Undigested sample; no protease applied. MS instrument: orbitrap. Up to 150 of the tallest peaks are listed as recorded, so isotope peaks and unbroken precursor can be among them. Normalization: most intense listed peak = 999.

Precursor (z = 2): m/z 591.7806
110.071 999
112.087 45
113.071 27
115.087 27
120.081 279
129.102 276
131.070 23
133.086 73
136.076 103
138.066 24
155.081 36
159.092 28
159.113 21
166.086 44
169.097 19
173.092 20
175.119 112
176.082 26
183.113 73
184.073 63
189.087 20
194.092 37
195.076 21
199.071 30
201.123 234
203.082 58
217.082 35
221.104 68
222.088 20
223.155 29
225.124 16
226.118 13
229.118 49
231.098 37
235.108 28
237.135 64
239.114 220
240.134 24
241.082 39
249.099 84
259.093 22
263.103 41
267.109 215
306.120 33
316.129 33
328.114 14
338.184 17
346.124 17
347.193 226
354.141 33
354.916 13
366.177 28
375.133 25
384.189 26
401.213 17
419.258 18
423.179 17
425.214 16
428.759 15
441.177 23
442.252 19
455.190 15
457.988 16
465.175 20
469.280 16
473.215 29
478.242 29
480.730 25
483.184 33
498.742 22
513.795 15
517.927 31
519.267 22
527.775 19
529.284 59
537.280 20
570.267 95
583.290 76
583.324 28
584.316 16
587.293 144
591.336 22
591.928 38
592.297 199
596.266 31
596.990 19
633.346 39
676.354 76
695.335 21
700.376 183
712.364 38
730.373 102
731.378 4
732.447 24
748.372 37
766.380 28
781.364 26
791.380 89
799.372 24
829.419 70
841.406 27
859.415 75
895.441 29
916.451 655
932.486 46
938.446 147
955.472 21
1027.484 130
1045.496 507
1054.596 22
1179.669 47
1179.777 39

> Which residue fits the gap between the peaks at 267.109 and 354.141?
The peaks are 87.032 apart, matching serine (S) with residue mass 87.032.

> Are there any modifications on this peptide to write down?
None.

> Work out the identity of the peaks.
ion	m/z
y4	587.293
y5	700.376
y6	829.419
y7	916.451
y8	1045.496
b2	267.109
b3	354.141
b4	483.184
b5	596.266
b7^2	425.214
y2-H2O	316.129
y3-NH3	473.215
y4-NH3	570.267
y8-H2O	1027.484
b2-H2O	249.099
b4-H2O	465.175
b8-H2O^2	480.730
a2	239.114
a4	455.190
ES-CO internal	189.087
ES-H2O internal	199.071
ES internal	217.082
ESE-H2O internal	328.114
ESE internal	346.124
Imm-H	110.071
Imm-R-NH3	112.087
Imm-W	159.092

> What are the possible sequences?
HESELPREW
Posterior probability: 0.99

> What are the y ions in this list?
y4, y5, y6, y7 and y8.

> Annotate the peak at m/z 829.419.
Assignment for m/z 829.419: y6, i.e. the last 6 residues (ELPREW), charge 1+.

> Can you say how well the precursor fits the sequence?
The mass error is +0.1 ppm, as the calculated m/z is 591.7805.